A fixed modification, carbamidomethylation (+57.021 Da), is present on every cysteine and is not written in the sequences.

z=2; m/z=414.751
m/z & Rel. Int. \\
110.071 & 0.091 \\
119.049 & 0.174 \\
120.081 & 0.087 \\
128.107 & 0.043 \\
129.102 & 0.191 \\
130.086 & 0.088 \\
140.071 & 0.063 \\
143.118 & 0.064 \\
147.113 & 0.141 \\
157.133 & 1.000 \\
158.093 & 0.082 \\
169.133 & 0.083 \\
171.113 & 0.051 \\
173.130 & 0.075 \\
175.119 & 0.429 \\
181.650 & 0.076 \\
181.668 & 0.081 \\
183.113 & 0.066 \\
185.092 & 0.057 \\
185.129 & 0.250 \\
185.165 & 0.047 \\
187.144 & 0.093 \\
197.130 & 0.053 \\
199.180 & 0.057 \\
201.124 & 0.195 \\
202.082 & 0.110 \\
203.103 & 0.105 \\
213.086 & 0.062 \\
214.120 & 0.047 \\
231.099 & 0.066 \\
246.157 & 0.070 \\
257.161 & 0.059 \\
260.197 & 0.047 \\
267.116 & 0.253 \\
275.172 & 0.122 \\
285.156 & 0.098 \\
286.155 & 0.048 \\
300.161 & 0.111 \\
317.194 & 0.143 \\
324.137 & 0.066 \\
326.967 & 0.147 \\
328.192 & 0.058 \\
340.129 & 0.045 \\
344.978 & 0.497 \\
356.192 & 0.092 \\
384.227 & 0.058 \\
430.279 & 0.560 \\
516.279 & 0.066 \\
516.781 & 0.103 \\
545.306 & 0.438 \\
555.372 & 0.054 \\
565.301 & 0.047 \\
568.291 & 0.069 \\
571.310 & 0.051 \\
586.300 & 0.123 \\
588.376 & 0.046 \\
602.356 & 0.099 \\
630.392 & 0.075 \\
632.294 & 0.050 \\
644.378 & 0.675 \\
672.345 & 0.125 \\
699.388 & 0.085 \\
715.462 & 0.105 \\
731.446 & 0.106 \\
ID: AIVDIAAR (prob. 0.99)
Mods: none
Explained intensity: 41%
From protein: cysteine-S-conjugate beta-lyase (Rv0075, O53620)
Location: 185-192
Identified fragments: y1 at 175.119, y2 at 246.157, y3 at 317.194, y4 at 430.279, y5 at 545.306, y6 at 644.378, b2 at 185.129, y1-NH3 at 158.093, a2 at 157.133

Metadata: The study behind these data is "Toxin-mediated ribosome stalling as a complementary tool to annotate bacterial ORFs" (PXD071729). The sample material stems from Mycobacterium tuberculosis H37Rv. enzyme=trypsin. The instrument was Orbitrap Eclipse.